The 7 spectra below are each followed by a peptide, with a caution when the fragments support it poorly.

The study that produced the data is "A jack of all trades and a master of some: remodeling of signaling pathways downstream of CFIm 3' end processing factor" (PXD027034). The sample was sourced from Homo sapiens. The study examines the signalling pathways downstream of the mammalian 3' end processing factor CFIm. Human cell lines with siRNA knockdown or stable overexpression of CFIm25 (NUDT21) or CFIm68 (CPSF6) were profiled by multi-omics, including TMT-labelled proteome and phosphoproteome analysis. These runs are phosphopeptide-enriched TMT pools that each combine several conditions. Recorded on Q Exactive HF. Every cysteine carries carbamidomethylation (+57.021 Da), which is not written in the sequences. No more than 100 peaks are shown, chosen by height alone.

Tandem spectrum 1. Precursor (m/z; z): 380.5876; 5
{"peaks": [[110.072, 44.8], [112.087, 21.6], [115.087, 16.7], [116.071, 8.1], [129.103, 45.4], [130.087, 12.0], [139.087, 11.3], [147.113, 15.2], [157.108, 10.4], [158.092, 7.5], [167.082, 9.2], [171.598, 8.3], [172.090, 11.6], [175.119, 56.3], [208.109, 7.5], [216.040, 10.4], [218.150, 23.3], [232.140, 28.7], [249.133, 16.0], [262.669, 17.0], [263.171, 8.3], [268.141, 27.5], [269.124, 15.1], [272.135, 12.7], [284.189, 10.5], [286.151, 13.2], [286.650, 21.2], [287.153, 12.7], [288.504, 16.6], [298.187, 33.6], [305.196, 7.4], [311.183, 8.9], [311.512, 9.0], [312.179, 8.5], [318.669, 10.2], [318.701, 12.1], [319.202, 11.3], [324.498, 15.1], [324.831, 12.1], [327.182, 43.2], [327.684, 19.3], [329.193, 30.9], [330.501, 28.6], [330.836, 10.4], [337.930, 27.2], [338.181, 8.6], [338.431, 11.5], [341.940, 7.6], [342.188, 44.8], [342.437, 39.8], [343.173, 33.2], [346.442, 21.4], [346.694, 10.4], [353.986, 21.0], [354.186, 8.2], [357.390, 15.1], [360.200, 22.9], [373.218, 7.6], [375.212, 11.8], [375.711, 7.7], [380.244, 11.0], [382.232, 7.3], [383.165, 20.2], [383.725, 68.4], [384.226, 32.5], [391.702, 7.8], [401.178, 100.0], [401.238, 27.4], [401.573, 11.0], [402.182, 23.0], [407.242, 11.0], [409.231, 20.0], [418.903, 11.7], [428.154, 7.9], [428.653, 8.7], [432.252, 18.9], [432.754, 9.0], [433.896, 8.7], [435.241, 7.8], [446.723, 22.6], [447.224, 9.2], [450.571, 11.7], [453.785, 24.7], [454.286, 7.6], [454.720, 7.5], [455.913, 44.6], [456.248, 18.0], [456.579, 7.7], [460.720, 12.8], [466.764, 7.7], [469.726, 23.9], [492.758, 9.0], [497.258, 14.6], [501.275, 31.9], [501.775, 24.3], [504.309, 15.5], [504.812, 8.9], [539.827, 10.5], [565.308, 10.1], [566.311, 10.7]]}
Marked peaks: 110.072 Imm-H, 112.087 Imm-R-NH3, 157.108 y1-H2O, 158.092 y1-NH3, 172.090 y3-NH3^2, 175.119 y1, 232.140 y2, 249.133 y4^2, 268.141 b2-H2O, 269.124 b2-NH3, 286.151 b2, 288.504 y7^3, 318.669 y5-NH3^2, 327.182 y5^2, 327.684 y5^2 isotope, 342.188 y3-H2O, 343.173 b5^2, 360.200 y3, 375.212 y6-NH3^2, 375.711 y6-NH3^2 isotope, 383.165 b3-H2O, 383.725 y6^2, 384.226 y6^2 isotope, 391.702 b6^2, 401.178 b3, 402.182 b3 isotope, 432.252 y7^2, 432.754 y7^2 isotope, 466.764 y8-H3PO4^2, 469.726 b8-H3PO4^2, 497.258 y4, 504.309 int. PIRH
ID: ERDQRPSS[Phospho]PIRHQGR
Assignment confidence: 90%
Alternative assignments: ERDQRPS[Phospho]SPIRHQGR (prob. 10%)
The site of the modification is ambiguous.
Chemical formula: C73H124N31O27P; Calculated mass: 1897.9021 Da; Share of listed intensity explained: 44%; Bond coverage: 11 of 14; Precursor neutral mass: 1897.902 Da; Order not fixed by the main ion series: E1-R2, Q4-R5, S7-S8

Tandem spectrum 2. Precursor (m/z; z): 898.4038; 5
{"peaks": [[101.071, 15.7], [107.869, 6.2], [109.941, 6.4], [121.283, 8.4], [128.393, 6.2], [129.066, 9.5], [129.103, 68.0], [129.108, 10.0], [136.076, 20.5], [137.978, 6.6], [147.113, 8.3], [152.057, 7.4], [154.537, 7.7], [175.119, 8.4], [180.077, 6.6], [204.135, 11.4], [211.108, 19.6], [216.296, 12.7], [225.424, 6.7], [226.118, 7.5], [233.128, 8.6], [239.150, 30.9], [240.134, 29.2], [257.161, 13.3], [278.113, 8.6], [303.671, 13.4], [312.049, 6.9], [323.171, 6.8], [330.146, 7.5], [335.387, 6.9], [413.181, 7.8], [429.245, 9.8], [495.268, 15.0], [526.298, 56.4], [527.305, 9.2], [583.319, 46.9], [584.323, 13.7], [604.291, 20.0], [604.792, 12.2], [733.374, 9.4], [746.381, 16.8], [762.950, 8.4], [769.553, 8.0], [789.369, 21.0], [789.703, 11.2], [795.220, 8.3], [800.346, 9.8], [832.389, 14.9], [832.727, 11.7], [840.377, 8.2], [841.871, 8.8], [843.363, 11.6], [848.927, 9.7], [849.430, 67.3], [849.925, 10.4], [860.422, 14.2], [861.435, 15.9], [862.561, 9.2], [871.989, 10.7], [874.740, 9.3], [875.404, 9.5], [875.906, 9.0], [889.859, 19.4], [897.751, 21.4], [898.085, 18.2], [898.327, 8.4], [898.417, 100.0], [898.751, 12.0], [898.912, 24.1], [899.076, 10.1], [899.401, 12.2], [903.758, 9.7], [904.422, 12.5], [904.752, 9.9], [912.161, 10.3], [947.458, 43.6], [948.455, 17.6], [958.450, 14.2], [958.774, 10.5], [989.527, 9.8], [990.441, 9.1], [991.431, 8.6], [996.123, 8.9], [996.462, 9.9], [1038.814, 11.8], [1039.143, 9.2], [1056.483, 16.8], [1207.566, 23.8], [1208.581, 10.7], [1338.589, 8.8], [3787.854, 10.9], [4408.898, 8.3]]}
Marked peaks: -
ID: unassigned
Precursor neutral mass: 4486.983 Da

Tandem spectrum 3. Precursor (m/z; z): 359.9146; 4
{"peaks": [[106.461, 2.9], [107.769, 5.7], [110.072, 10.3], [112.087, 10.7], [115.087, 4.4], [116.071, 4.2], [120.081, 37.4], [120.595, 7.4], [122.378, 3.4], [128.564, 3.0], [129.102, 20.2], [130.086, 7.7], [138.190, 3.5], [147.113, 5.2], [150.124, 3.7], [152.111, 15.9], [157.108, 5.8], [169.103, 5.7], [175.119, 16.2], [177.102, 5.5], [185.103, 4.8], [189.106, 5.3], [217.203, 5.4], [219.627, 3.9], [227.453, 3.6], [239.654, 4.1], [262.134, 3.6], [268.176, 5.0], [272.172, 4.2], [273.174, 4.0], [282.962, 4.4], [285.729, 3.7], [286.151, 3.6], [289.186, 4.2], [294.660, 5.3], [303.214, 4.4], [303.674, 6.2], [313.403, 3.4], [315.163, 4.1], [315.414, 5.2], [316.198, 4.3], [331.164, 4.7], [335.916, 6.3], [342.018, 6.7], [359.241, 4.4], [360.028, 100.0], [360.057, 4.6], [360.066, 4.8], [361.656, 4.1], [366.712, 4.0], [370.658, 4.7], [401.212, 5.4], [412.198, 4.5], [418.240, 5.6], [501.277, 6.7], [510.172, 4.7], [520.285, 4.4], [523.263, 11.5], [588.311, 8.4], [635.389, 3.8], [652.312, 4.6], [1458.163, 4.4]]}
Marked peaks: -
ID: no confident match
Precursor neutral mass: 1435.629 Da

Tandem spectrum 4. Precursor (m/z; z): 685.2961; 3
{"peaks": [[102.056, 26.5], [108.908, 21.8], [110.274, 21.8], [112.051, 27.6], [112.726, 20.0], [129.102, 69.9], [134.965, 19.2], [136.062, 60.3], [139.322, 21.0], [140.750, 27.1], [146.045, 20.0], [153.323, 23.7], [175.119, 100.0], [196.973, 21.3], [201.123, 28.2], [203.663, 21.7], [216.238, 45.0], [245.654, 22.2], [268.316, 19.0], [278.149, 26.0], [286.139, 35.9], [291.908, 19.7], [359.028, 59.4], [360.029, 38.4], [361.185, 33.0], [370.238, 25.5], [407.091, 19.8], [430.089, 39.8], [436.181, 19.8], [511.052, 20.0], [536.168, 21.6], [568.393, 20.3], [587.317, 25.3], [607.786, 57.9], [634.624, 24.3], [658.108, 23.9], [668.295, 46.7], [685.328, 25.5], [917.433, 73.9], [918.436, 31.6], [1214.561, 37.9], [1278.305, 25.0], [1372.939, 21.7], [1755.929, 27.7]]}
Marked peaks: -
ID: unidentified
Precursor neutral mass: 2052.866 Da

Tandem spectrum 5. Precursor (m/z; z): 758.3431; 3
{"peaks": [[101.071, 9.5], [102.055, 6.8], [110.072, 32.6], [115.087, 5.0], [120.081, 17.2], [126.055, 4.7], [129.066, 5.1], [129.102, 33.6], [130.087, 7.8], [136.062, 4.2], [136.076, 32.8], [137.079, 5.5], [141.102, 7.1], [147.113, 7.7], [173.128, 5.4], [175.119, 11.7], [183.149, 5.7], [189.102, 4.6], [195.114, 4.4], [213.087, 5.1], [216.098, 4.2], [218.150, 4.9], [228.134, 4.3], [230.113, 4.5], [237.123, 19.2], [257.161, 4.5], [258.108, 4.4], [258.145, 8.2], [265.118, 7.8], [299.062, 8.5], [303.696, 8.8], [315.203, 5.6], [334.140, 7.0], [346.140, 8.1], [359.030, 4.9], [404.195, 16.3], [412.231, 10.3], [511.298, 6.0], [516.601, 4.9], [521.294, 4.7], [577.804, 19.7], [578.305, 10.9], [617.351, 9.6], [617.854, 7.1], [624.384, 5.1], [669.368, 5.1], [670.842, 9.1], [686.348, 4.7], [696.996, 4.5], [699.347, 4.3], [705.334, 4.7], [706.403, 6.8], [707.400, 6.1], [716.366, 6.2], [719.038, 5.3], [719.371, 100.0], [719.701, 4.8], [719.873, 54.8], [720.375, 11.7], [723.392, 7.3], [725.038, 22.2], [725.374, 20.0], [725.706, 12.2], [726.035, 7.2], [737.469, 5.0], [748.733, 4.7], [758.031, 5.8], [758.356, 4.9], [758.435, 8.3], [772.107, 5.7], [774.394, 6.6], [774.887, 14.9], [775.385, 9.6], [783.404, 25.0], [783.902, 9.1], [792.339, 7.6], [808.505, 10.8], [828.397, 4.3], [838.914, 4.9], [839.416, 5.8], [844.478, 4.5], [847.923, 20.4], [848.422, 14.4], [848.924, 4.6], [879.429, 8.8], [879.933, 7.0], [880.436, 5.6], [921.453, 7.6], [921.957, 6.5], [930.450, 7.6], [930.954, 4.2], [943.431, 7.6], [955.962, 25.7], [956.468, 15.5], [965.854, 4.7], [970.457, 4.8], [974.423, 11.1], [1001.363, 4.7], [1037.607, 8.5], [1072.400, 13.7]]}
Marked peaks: 101.071 Imm-Q, 102.055 Imm-E, 120.081 Imm-F, 136.076 Imm-Y, 137.079 Imm-Y isotope, 175.119 y1, 216.098 int. QS, 230.113 int. TQ, 237.123 a2, 258.108 int. EQ, 265.118 b2, 334.140 b3-H3PO4, 577.804 y11^2, 578.305 y11^2 isotope, 670.842 y12^2, 699.347 y7-NH3, 716.366 y7, 719.371 y13^2, 719.873 y13^2 isotope, 720.375 y13^2 2nd isotope, 774.394 y14-H2O^2, 774.887 y14-NH3^2, 775.385 y14-NH3^2 isotope, 783.404 y14^2, 783.902 y14^2 isotope, 838.914 y15-H2O^2, 839.416 y15-NH3^2, 847.923 y15^2, 848.422 y15^2 isotope, 848.924 y15^2 2nd isotope, 921.453 y16^2, 921.957 y16^2 isotope, 955.962 y17-H3PO4^2, 956.468 y17-H3PO4^2 isotope
ID: TYS[Phospho]FEQPWPNARPATQSGR
Assignment confidence: 98%
Alternative assignments: nothing close
Chemical formula: C97H142N29O33P; Calculated mass: 2272.0062 Da; Share of listed intensity explained: 50%; Bond coverage: 9 of 18; Precursor neutral mass: 2272.007 Da; Order not fixed by the main ion series: T1-Y2, P9-R12, P13-G18

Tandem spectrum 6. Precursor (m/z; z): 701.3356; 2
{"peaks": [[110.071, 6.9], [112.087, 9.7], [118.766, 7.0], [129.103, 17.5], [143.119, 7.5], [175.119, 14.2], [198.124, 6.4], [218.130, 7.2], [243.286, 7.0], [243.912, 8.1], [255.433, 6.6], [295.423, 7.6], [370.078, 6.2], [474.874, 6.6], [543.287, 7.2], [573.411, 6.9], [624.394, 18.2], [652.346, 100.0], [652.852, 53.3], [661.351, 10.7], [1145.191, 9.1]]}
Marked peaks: -
ID: unidentified
Precursor neutral mass: 1400.657 Da

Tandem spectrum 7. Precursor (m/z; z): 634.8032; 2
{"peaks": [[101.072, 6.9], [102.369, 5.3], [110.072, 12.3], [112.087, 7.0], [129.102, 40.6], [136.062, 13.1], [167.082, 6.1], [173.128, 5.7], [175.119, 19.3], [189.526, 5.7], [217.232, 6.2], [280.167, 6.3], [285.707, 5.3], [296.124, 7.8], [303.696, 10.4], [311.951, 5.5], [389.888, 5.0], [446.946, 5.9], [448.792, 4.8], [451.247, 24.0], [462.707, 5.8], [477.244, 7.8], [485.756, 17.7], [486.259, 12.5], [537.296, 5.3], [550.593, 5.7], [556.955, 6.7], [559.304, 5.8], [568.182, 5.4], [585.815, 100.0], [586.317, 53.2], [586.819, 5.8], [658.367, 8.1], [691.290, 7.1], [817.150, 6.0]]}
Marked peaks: -
ID: not identified
Precursor neutral mass: 1267.592 Da